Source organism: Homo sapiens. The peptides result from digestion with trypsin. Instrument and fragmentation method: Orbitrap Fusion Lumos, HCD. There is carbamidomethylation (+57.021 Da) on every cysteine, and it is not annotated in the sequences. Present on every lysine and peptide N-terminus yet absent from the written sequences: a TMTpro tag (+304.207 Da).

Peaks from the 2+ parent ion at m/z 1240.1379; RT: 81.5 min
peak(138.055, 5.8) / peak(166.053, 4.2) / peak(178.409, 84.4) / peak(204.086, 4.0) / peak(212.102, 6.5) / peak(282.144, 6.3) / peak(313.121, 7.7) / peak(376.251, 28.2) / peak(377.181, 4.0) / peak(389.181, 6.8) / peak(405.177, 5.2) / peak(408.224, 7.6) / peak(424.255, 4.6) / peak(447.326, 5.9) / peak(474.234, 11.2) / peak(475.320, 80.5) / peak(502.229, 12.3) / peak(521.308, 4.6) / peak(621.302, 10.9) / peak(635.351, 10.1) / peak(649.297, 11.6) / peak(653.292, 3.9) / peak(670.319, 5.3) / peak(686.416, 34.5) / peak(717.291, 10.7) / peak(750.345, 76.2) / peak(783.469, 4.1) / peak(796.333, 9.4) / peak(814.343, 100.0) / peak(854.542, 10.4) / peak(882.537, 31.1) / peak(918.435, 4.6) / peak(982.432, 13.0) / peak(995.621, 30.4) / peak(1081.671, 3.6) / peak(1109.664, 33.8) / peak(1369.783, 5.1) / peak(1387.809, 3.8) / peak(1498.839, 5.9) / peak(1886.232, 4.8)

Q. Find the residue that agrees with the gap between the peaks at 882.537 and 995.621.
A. The two peaks differ by 113.084; this matches leucine or isoleucine (L/I), residue mass 113.084.

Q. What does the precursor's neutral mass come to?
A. Neutral mass = 2 × (m/z − 1.00728) = 2478.261 Da.

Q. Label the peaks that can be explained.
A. {"166.053": "y1 +M(+15.99)", "313.121": "y2 +F", "717.291": "y6", "814.343": "y7 +P", "982.432": "y9 +PA", "376.251": "b1 +A", "475.320": "b2 +V", "686.416": "b4 +PN", "783.469": "b5 +P", "882.537": "b6 +V", "995.621": "b7 +I", "1109.664": "b8 +N", "1369.783": "b10 +PY", "653.292": "y6-CH4SO", "750.345": "y7-CH4SO", "796.333": "y7-H2O", "918.435": "y9-CH4SO", "447.326": "a2", "854.542": "a6", "1081.671": "a8", "212.102": "int PN", "282.144": "int PPS", "389.181": "int PYQ", "405.177": "int PSGY", "408.224": "int VPNP", "424.255": "int NPVI", "502.229": "int PPSGY", "521.308": "int PNPVI", "635.351": "int PNPVIN", "649.297": "int PPSGYF"}

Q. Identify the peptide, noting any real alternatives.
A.
1) AVPNPVINPYQPAPPSGYFM(+15.99) - high

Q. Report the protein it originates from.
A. Polyadenylate-binding protein 1 (PABPC1, P11940), residues 391 to 410.

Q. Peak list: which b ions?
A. b1, b2, b4, b5, b6, b7, b8 and b10.

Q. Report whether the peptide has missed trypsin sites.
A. Missed sites: 0.